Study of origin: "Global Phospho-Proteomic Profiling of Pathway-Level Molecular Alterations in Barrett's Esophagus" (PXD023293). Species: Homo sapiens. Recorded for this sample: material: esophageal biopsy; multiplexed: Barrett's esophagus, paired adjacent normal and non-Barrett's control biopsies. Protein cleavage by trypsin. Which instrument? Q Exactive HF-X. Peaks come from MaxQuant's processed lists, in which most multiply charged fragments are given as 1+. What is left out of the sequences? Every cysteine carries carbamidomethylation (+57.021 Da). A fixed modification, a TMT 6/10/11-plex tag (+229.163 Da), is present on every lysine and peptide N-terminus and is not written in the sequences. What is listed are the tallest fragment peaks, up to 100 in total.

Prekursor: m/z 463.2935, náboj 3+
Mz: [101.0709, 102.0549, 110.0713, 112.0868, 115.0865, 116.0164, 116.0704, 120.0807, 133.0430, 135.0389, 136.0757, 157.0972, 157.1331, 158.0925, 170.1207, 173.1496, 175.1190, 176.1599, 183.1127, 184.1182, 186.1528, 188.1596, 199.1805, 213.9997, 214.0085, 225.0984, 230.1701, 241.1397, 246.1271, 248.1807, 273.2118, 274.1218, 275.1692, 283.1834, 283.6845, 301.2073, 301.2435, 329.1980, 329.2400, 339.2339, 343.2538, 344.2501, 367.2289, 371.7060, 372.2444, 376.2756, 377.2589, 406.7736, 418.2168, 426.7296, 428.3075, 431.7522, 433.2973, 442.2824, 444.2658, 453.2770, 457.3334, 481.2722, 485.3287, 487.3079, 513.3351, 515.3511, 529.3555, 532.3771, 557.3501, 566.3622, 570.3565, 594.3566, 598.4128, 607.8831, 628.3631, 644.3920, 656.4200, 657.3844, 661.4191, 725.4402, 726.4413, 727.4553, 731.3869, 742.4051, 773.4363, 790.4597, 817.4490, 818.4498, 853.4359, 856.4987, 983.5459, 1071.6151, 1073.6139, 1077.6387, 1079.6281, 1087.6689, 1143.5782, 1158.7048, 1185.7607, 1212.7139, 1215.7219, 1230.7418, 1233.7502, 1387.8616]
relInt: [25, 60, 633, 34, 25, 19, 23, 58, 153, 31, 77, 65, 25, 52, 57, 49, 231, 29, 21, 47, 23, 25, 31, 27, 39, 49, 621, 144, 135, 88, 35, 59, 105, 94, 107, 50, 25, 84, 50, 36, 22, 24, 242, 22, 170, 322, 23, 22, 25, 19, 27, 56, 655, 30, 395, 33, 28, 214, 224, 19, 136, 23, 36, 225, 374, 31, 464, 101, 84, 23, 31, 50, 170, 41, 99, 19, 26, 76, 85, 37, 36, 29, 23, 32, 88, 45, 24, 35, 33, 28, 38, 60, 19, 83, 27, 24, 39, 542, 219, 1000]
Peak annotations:
175.12: y1
532.38: y2
661.42: y3
790.46: y4
1087.67: y7
301.21: b1
372.24: b2
485.33: b3
598.41: b4
727.46: b5
856.50: b6
158.09: y1-NH3
515.35: y2-NH3
644.39: y3-NH3
773.44: y4-NH3
273.21: a1
344.25: a2
457.33: a3
1387.86: precursor
102.05: imm E
112.09: imm R-NH3
230.17: intact tag
Best candidate: AAILEEKR - 90%
Mass error: -1.0 ppm
Bonds covered: 7 of 7
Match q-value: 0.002
Measured neutral mass: 1386.859 Da